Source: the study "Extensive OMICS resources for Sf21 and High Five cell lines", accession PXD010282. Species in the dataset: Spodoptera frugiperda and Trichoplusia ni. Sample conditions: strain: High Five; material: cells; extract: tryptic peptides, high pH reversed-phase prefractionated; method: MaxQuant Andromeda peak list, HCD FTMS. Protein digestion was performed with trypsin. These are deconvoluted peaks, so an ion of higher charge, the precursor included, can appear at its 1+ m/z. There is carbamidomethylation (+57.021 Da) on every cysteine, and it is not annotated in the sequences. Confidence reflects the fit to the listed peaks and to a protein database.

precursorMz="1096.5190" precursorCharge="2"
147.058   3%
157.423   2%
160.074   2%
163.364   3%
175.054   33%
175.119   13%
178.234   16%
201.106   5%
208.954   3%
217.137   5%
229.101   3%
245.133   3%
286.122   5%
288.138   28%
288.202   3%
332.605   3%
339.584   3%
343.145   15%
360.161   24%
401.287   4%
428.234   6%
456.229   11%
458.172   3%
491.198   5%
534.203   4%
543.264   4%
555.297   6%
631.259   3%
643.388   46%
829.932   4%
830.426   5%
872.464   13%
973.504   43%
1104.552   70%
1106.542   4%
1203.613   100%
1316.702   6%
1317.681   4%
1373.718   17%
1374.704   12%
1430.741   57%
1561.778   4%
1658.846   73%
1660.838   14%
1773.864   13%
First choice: [Carbamyl]-MLMDPMGGIVMTNDGNAILR 85%
Modified residues: carbamylation on the N-terminus
Chemical formula: C90H154N26O29S4
Theoretical neutral mass: 2191.0258 Da
Backbone bonds with an ion: 16 of 19
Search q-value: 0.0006
Precursor neutral mass: 2191.023 Da
Residues the ladder does not order: N13-D14, G15-A17
Peak assignments: {"a1": 147.058, "b1": 175.054, "y1": 175.119, "internal PM-CO": 201.106, "internal LM-CO": 217.137, "internal PM": 229.101, "internal LM": 245.133, "internal PMG": 286.122, "b2": 288.138, "y2": 288.202, "internal PMGG": 343.145, "internal LMD": 360.161, "y3": 401.287, "internal PMGGI": 456.229, "b4": 534.203, "internal PMGGIV": 555.297, "b5": 631.259, "y6": 643.388, "y16^2": 829.932, "y16^2 isotope": 830.426, "y8": 872.464, "y9": 973.504, "y10": 1104.552, "y11": 1203.613, "y12": 1316.702, "y13": 1373.718, "y14": 1430.741, "y15": 1561.778, "y16": 1658.846, "y17": 1773.864}